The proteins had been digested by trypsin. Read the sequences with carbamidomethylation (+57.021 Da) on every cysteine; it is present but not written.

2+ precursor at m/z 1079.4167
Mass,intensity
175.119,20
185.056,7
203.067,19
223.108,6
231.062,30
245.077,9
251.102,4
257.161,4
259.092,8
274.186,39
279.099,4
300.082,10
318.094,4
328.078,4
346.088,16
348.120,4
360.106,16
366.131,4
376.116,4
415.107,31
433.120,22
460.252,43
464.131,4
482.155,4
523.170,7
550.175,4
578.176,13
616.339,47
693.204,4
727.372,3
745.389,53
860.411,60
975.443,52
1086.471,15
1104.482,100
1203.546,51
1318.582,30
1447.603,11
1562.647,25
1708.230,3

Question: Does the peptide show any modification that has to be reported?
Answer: No, nothing to report.

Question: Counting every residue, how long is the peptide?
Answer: Peptide length = 19 residues.

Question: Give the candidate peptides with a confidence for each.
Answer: DDDSYDEDVEDDEGVGEVR [high, 99%]

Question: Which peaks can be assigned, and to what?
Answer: 175.12 [y(1)], 203.07 [a(2)], 223.11 [int SY-CO], 231.06 [b(2)], 245.08 [int DE], 251.10 [int SY], 257.16 [y(2)-NH3], 274.19 [y(2)], 279.10 [int YD], 318.09 [a(3)], 328.08 [b(3)-H2O], 346.09 [b(3)], 348.12 [int DSY-H2O], 360.11 [int DED], 366.13 [int DSY], 415.11 [b(4)-H2O], 433.12 [b(4)], 460.25 [y(4)], 523.17 [int YDED], 578.18 [b(5)-H2O], 616.34 [y(6)], 693.20 [b(6)-H2O], 727.37 [y(7)-H2O], 745.39 [y(7)], 860.41 [y(8)], 975.44 [y(9)], 1086.47 [y(10)-H2O], 1104.48 [y(10)], 1203.55 [y(11)], 1318.58 [y(12)], 1447.60 [y(13)], 1562.65 [y(14)]

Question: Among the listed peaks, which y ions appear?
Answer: y1, y2, y4, y6, y7, y8, y9, y10, y11, y12, y13 and y14.